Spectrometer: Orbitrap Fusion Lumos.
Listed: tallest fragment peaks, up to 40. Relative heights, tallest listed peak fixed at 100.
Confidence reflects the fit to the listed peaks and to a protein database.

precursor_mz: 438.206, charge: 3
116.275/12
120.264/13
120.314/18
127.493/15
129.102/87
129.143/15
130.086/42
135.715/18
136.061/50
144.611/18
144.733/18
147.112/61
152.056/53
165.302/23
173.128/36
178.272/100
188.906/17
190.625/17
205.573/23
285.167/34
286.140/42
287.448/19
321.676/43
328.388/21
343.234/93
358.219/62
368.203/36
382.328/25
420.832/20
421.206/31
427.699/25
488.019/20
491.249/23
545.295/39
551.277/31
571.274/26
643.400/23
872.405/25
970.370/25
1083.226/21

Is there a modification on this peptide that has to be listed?
Yes; phosphorylation on S5.

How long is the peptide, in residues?
Its length is 11 residues.

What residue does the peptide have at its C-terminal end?
It is lysine (K).

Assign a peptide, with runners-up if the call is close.
1. LHHNS[+79.9663]VSDPVK, 99%

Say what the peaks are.
y1	147.112
y3	343.234
y5	545.295
b8	970.370
y1-H2O	129.102
y1-NH3	130.086
y10-H3PO4^2+	551.277
b5-H3PO4	571.274
b5-H3PO4^2+	286.140
b8-H3PO4	872.405

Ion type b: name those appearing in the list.
b8.